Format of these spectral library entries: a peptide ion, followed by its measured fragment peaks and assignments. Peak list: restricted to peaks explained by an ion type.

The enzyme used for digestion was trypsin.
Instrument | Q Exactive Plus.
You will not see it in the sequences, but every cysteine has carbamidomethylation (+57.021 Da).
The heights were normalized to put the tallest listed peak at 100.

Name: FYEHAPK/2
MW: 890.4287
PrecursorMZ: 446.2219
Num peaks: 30
70.066 16 imm. P
84.045 4 imm. E-H2O
84.081 15 imm. K-NH3
102.055 7 imm. E
110.071 7 imm. H
120.081 100 imm. F
129.102 8 y1-H2O+
130.086 5 y1-NH3+
136.076 39 imm. Y
147.113 6 y1+
209.103 9 int HA
226.155 6 y2-H2O+
244.165 22 y2+
249.097 4 int EH-H2O
267.108 8 int EH
283.143 35 a2+
297.191 1 y3-H2O+
311.138 4 b2+
315.202 13 y3+
320.134 2 int EHA-H2O
338.145 20 int EHA
372.686 4 y6++
430.170 9 int YEH
452.261 8 y4+
501.209 13 int YEHA
563.293 7 y5-H2O+
581.304 17 y5+
620.281 2 a5+
648.274 3 b5+
744.364 16 y6+
Conf.: 99%

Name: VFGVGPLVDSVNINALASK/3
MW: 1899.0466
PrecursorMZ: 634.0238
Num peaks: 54
147.112 16 y1+
155.081 19 int GP
159.113 6 int SV-CO
183.148 24 int PL-CO
185.128 4 int AL
187.107 6 int SV
200.139 16 int NI-CO
201.122 6 y4-NH3++
211.144 29 int PL
214.118 8 int VN
215.103 5 int VD
216.134 8 y2-H2O+
219.149 71 a2+
228.134 28 int NI
234.144 32 y2+
247.144 36 b2+
254.149 6 int VGP
268.166 28 int GPL
284.123 9 int VDS-H2O
299.171 25 int INA
302.136 5 int VDS
304.164 39 b3+
305.182 33 y3+
310.212 9 int PLV
342.175 6 int NIN
361.184 14 int FGVG
367.231 23 int VGPL
370.207 6 int NALA
375.239 23 a4+
403.233 7 b4+
413.211 19 int NINA
416.174 5 int DSVN
418.268 35 y4+
425.240 26 int PLVD
432.263 5 a5+
460.253 21 b5+
489.302 21 y5+
512.271 5 int PLVDS
557.306 6 b6+
603.345 69 y6+
642.391 19 a7+
652.378 21 b7-H2O+
670.394 36 b7+
716.432 34 y7+
769.459 6 b8+
813.439 8 y8-NH3+
830.470 100 y8+
884.489 5 b9+
929.536 17 y9+
953.502 7 b10-H2O+
971.514 7 b10+
1016.572 22 y10+
1131.601 37 y11+
1230.656 6 y12+
Conf.: 99%

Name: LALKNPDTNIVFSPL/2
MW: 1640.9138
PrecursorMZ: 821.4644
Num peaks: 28
120.081 10 imm. F
157.097 6 int SP-CO
157.133 3 a2+
185.092 8 int SP
185.128 5 b2+
229.154 100 y2+
235.106 3 int FS
242.185 3 int LK
298.175 3 y3-H2O+
316.186 17 y3+
426.308 1 b4+
428.177 3 int NPDT
445.244 1 y4-H2O+
484.263 3 b9++
540.350 9 b5+
540.803 3 b10++
541.258 5 int PDTNI
640.326 3 int PDTNIV
950.488 1 b9-NH3+
967.518 14 b9+
1052.611 1 a10+
1063.583 3 b10-NH3+
1080.601 11 b10+
1162.634 1 b11-NH3+
1179.674 6 b11+
1326.729 1 b12+
1395.744 1 b13-H2O+
1413.779 4 b13+
Conf.: 99%

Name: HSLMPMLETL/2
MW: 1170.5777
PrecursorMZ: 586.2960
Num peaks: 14
86.097 100 imm. L/I
102.055 14 imm. E
110.072 53 imm. H
132.102 39 y1+
215.139 28 y2-H2O+
225.098 27 b2+
233.149 75 y2+
243.133 8 int LE
338.181 40 b3+
469.221 52 b4+
697.313 83 b6+
810.391 49 b7+
921.424 9 b8-H2O+
939.440 9 b8+
Conf.: 99%